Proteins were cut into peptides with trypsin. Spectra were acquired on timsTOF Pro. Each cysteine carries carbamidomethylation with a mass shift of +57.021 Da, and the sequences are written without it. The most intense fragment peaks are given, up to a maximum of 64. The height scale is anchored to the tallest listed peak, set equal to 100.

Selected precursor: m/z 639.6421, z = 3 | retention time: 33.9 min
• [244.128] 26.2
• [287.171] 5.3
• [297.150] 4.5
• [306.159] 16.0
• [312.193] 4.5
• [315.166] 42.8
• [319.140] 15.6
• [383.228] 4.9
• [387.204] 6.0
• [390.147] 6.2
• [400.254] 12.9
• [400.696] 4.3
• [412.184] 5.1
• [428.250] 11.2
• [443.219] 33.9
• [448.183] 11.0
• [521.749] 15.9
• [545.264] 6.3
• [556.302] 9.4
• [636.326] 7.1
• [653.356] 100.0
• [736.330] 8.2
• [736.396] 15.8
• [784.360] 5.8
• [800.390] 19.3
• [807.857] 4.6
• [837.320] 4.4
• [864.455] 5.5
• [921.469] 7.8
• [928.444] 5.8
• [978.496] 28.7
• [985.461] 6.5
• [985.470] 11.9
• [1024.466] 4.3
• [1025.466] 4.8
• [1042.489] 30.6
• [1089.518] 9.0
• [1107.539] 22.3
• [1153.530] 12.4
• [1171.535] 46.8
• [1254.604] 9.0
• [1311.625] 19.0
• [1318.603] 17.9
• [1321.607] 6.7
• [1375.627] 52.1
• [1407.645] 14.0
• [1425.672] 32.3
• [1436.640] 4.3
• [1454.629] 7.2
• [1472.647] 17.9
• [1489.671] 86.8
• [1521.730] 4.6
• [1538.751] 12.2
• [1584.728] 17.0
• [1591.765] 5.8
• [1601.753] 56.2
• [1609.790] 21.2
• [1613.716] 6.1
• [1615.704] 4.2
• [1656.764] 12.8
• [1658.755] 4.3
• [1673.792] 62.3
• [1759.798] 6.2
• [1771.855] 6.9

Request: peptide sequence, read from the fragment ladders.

With m/z 639.6421 and charge 3+, the precursor has a neutral mass of 1915.904 Da.

The y series goes from the C-terminus, and its starting value is water plus a proton (19.018):
y2 306.159: +287.141 = maybe M + R, or T + W; order not shown
y3 443.219: +137.060 = H
y4 556.302: +113.083 = L/I
y5 653.356: +97.054 = P
y6 800.390: +147.034 = M(+15.99)
y7 928.444: +128.054 = Q
y8 985.470: +57.026 = G
y9 1042.489: +57.019 = G
y10 1171.535: +129.046 = E
y11 1318.603: +147.068 = F
y12 1375.627: +57.024 = G
y13 1489.671: +114.044 = N
y15 1673.792: +184.121 = maybe A + L/I; order not shown
Gap between the last y ion and the whole peptide (MH+): 243.12 = maybe D + K, or G + W, or R + S; order not shown

With a proton (1.007) as the starting point, the b ladder from the N-terminus reads:
b? 244.128: +243.121 = maybe D + K, or G + W, or R + S; order not shown
b? 315.166: +71.038 = A
b? 428.250: +113.084 = L/I

What the steps support is <243.121>ALNGFEGGQM(+15.99)PLH<287.141>; they leave the rest open. Leu and Ile weigh the same, so both are written L.

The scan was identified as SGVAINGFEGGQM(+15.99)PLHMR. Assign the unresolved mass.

243.121 Da is SGV, whose residues add up to 243.122.
287.141 Da is MR, whose residues add up to 287.142.
Calculated mass 1915.903 Da; observed 1915.904 Da.

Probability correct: 99%
Matched peaks: 306.159 -> y_2 | 443.219 -> y_3 | 556.302 -> y_4 | 653.356 -> y_5 | 800.390 -> y_6 | 400.696 -> y_6++ | 928.444 -> y_7 | 985.470 -> y_8 | 1042.489 -> y_9 | 521.749 -> y_9++ | 1171.535 -> y_10 | 1318.603 -> y_11 | 1375.627 -> y_12 | 1489.671 -> y_13 | 1673.792 -> y_15 | 244.128 -> b_3 | 315.166 -> b_4 | 428.250 -> b_5 | 636.326 -> y_5-NH3 | 736.396 -> y_6-CH4SO | 864.455 -> y_7-CH4SO | 921.469 -> y_8-CH4SO | 978.496 -> y_9-CH4SO | 1025.466 -> y_9-NH3 | 1107.539 -> y_10-CH4SO | 1153.530 -> y_10-H2O | 1254.604 -> y_11-CH4SO | 1311.625 -> y_12-CH4SO | 1425.672 -> y_13-CH4SO | 1472.647 -> y_13-NH3 | 736.330 -> y_13-H2O++ | 1538.751 -> y_14-CH4SO | 1584.728 -> y_14-H2O | 1609.790 -> y_15-CH4SO | 1656.764 -> y_15-NH3 | 287.171 -> a_4 | 400.254 -> a_5 | 319.140 -> int(NGF) | 390.147 -> int(GGQM(+15.99)) | 448.183 -> int(NGFE)